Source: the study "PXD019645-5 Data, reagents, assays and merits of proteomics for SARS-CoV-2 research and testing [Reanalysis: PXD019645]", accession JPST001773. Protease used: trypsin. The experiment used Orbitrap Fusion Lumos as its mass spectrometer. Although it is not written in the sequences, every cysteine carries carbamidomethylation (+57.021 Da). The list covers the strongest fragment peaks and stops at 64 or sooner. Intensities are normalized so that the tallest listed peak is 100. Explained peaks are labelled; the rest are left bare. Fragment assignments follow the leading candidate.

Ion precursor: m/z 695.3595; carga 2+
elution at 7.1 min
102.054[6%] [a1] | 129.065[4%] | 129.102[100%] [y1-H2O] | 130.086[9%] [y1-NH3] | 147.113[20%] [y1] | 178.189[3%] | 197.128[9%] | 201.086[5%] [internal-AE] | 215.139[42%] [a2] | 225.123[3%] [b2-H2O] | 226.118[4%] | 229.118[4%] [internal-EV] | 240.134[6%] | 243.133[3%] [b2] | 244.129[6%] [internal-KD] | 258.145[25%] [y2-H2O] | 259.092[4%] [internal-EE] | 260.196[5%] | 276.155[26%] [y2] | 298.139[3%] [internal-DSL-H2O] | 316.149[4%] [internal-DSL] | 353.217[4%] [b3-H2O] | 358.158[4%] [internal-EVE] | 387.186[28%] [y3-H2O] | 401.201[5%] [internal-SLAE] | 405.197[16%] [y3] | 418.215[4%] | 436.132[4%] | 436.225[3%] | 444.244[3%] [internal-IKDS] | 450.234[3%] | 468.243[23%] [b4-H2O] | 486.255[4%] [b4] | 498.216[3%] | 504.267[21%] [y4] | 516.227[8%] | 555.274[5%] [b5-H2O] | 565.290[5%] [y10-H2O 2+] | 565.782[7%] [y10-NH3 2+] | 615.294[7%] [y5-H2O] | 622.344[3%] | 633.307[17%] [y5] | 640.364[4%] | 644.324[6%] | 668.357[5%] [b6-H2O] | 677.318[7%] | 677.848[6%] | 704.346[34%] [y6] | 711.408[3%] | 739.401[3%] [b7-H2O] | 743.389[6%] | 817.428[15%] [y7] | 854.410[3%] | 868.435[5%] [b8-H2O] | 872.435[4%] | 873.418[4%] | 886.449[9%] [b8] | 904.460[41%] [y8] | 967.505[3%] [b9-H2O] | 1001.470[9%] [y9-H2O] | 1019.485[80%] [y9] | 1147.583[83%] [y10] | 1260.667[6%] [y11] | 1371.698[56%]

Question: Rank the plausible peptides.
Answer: EIKDSLAEVEEK (prob. 0.99)

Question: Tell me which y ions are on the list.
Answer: y1, y2, y3, y4, y5, y6, y7, y8, y9, y10 and y11.